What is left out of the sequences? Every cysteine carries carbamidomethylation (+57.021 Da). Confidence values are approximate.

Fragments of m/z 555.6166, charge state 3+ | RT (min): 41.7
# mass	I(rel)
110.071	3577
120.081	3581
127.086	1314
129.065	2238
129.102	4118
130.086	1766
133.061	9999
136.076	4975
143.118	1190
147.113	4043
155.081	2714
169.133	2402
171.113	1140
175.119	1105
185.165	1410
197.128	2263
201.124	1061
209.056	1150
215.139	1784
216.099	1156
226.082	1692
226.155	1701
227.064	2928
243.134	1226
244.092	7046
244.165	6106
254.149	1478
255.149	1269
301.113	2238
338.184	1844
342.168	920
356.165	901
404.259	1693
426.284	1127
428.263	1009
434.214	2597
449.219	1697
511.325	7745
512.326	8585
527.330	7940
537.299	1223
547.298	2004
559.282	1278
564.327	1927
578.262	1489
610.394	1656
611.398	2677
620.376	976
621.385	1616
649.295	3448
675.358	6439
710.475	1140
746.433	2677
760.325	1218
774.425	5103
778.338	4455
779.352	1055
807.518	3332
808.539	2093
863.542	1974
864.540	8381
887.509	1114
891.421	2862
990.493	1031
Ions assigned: b5 at 675.358, b6 at 774.425, imm Y at 136.076, y7 at 778.338, y1-H2O at 129.102, y1 at 147.113, y6 at 649.295, y8 at 891.421, a6 at 746.433, b3 at 434.214, int(EGN) at 301.113, b4 at 547.298, b5^2 at 338.184, y1-NH3 at 130.086, y4 at 449.219, y5 at 578.262, y7-H2O at 760.325, b7 at 887.509, y9 at 990.493
Rank 1: RYNLQVLEAEGNMK - near certain, 99%
Modifications: none
Molecular formula: C71H117N21O23S
Calculated monoisotopic mass: 1663.8352 Da
Matched intensity: 31%
Bond coverage: 9 of 13
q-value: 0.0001
Organism: Mus musculus

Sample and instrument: Species listed for the study: Homo sapiens and Mus musculus. Enzyme used for proteolysis: trypsin. The method of fragmentation was HCD.